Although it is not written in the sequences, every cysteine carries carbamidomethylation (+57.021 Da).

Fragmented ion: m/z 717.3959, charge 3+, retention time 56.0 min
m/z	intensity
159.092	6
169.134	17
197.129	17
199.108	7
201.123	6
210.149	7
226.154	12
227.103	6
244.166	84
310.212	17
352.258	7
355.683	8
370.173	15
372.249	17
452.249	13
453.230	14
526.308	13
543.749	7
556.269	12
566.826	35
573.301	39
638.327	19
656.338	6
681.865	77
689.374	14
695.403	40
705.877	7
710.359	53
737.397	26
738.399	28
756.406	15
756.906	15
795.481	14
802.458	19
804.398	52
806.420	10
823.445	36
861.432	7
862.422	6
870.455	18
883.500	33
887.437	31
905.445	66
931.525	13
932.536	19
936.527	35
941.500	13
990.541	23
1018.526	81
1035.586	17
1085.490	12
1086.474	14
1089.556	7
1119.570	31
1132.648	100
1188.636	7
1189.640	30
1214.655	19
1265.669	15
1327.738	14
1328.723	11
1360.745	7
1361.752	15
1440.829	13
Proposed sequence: ARNLAYDTLPVLIHGNGPTK (95%); ARNLAYDTLPVLIHGNGTPK (5%)
Modifications: none
Molecular formula: C96H156N28O28
Calculated mass: 2149.1644 Da
Matched intensity: 52%
Source protein: Procollagen-lysine,2-oxoglutarate 5-dioxygenase 1 (PLOD1, Q02809)
Annotation for the first candidate: 573.301 (y6); 710.359 (y7); 355.683 (y7^2+); 823.445 (y8); 936.527 (y9); 1035.586 (y10); 1132.648 (y11); 566.826 (y11^2+); 526.308 (b5); 689.374 (b6); 804.398 (b7); 905.445 (b8); 453.230 (b8^2+); 1018.526 (b9); 1214.655 (b11); 1327.738 (b12); 1440.829 (b13); 556.269 (y6-NH3); 806.420 (y8-NH3); 887.437 (b8-H2O); 990.541 (a9); 169.134 (internal PV-CO); 197.129 (internal PV); 199.108 (internal PT); 310.212 (internal LPV); 370.173 (internal NGPT)

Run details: organism=Homo sapiens. Conditions of this sample: strain: U2OS; treatment: hydroxyurea; time: 24 h; extract: His10-SUMO-2 conjugate purification (denaturing). The proteins were cleaved with trypsin. MS/MS fragmentation: HCD.